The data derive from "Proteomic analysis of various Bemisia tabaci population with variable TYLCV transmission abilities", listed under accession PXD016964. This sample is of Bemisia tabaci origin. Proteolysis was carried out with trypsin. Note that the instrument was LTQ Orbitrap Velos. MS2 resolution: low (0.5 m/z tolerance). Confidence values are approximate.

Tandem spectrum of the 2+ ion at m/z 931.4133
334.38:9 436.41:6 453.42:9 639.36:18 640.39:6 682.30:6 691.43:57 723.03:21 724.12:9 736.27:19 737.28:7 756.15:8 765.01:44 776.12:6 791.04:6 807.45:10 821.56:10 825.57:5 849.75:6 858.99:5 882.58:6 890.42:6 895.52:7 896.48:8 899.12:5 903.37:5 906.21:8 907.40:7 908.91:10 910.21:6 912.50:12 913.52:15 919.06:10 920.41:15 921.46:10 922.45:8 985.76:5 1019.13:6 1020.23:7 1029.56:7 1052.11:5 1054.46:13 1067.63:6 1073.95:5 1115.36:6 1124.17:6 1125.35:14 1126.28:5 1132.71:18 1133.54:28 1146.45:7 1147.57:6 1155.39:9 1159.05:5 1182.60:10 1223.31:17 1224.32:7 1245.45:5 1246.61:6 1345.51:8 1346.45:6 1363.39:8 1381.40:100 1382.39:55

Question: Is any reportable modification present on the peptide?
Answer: Yes, it bears methylthio (MMTS) blocking on C9.

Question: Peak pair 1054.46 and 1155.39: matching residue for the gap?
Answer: Between the peaks lies a gap of 100.93, matching threonine (T), for which the residue mass is 101.05.

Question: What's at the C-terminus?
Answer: Lysine, symbol K.

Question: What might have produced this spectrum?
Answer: YGLFPETEC(+45.99)HPTFFK
Match confidence: almost certain, 99%

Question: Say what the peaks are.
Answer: 1381.40 [y11]; 691.43 [y11++]; 1382.39 [y11 M+1]; 765.01 [y12++]; 639.36 [y5]; 1223.31 [b10]; 1054.46 [y8]; 821.56 [y13++]; 1155.39 [y9]; 334.38 [b3]; 1224.32 [b10 M+1]; 640.39 [y5 M+1]

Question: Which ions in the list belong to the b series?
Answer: b3 and b10.

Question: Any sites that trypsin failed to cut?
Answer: No.

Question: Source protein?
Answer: Apolipophorins (BEMITA_LOCUS5570, A0A9P0F084), residues 3345 to 3359.